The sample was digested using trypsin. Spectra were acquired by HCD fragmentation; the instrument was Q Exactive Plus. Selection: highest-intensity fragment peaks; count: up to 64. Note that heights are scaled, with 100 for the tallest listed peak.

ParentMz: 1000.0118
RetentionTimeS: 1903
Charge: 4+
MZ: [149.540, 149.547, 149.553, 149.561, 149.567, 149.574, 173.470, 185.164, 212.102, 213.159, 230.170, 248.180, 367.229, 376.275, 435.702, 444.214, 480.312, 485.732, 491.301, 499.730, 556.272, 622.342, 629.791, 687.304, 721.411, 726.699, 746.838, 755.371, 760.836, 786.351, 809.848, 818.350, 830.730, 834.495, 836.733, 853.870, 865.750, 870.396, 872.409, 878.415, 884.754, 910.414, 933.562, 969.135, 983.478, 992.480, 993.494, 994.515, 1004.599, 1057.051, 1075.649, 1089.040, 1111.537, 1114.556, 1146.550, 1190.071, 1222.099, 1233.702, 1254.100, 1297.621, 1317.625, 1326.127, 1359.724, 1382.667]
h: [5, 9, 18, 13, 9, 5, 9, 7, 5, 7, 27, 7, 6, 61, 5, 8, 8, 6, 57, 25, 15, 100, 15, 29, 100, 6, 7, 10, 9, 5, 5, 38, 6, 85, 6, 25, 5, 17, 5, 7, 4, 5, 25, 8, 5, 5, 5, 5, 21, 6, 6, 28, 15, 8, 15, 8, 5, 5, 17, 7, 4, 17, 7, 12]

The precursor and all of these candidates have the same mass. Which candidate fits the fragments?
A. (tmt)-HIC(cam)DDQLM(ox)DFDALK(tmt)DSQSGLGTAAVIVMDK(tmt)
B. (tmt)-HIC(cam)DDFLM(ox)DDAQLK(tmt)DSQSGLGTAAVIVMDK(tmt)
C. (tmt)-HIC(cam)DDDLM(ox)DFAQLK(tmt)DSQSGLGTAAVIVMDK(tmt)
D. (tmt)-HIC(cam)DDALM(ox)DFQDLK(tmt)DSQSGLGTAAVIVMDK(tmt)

A, peptide (tmt)-HIC(cam)DDQLM(ox)DFDALK(tmt)DSQSGLGTAAVIVMDK(tmt).

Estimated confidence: 99%
Peak identities: 376.275 (y1), 491.301 (y2), 622.342 (y3), 721.411 (y4), 834.495 (y5), 933.562 (y6), 1004.599 (y7), 1233.702 (y10), 367.229 (b1), 480.312 (b2), 755.371 (b4), 870.396 (b5), 435.702 (b5++), 499.730 (b6++), 1111.537 (b7), 556.272 (b7++), 629.791 (b8++), 687.304 (b9++), 760.836 (b10++), 818.350 (b11++), 853.870 (b12++), 910.414 (b13++), 1089.040 (b14++), 1146.550 (b15++), 1190.071 (b16++), 1254.100 (b17++), 1297.621 (b18++), 1326.127 (b19++), 1382.667 (b20++), 185.164 (internal VI-CO), 213.159 (internal VI), 230.170 (cleaved tag)